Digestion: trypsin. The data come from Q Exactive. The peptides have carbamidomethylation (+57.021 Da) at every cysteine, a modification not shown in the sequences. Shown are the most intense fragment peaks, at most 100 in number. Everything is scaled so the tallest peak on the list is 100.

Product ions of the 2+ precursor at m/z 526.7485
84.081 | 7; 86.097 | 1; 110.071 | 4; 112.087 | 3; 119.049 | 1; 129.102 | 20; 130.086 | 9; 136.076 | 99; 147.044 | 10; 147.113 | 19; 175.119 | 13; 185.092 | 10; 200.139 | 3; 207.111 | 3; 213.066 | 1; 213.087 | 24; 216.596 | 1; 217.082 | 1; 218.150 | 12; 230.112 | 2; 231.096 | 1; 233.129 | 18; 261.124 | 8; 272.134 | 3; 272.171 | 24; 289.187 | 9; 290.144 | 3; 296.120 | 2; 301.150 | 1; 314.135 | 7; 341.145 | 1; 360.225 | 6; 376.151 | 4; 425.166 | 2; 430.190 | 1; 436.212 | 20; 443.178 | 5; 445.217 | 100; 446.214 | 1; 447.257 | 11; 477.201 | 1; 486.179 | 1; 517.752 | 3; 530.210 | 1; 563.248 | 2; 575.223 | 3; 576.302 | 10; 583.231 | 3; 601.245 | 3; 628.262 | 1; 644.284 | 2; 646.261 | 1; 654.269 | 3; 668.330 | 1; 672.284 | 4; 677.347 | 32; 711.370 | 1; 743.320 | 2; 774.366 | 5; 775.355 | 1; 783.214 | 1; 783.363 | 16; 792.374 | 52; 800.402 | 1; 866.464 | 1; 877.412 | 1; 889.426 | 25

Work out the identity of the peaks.
147.11 is y1+; 218.15 is y2+; 289.19 is y3+; 360.23 is y4+; 447.26 is y5+; 576.30 is y6+; 677.35 is y7+; 792.37 is y8+; 889.43 is y9+; 445.22 is y9++; 261.12 is b2+; 376.15 is b3+; 477.20 is b4+; 129.10 is y1-H2O+; 130.09 is y1-NH3+; 200.14 is y2-H2O+; 774.37 is y8-H2O+; 775.36 is y8-NH3+; 436.21 is y9-H2O++; 233.13 is a2+; 185.09 is internal PD-CO; 213.09 is internal PD; 217.08 is internal DT; 230.11 is internal SAA; 231.10 is internal TE; 301.15 is internal SAAA; 314.14 is internal PDT; 443.18 is internal PDTE; 530.21 is internal PDTES; 601.25 is internal PDTESA; 84.08 is Imm-K-NH3; 136.08 is Imm-Y

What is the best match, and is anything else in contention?
YPDTESAAAK - 99%

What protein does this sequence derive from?
Serine/threonine specific protein phosphatase (pphA, Q0RB14), residues 240 to 249.